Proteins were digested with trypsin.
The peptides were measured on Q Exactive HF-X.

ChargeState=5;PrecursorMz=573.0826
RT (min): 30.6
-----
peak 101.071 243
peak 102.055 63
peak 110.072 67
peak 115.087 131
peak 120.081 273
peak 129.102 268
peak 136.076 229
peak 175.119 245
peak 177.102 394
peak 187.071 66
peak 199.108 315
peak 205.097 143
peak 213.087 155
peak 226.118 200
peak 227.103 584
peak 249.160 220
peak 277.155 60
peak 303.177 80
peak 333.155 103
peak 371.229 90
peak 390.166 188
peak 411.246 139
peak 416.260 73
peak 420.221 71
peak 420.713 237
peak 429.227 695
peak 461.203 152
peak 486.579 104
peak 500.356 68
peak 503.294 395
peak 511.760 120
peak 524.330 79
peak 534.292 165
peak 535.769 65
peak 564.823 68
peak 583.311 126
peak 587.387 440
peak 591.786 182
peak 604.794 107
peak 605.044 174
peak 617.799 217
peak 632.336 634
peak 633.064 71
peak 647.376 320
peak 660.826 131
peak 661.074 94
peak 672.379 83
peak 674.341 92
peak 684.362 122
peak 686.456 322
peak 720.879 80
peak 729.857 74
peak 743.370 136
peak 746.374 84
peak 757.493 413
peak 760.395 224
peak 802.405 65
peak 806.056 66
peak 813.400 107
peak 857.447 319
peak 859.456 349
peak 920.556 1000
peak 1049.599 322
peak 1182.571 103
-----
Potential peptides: {"GFQLGALDTHRRDPDPNSAEC[Carbamidomethyl]LHVR": "90%"}
Formula: C120H189N41O39S; Monoisotopic mass: 2860.3787 Da; Precursor error: -0.7 ppm; Matched intensity: 19%; Order taken from the database: G1-F2, G5-D8, T9-D15, P16-A19, H23-V24
Labelled peaks: [(175.119, "y1"), (411.246, "y3"), (524.330, "y4"), (684.362, "y5"), (813.400, "y6"), (1182.571, "y10"), (591.786, "y10²⁺"), (806.056, "y21³⁺"), (205.097, "b2"), (333.155, "b3"), (802.405, "b8"), (511.760, "b10-H2O²⁺"), (177.102, "a2"), (101.071, "immonium Q"), (102.055, "immonium E"), (110.072, "immonium H"), (120.081, "immonium F")]
Probably co-isolated: LYKELPDPQESIQR/3 at m/z 572.64, with b2 277.155, y2 303.177, y3 416.260, y4 503.294, b4 534.292, y5 632.336, b5 647.376, y6 760.395, y7 857.447, b7 859.456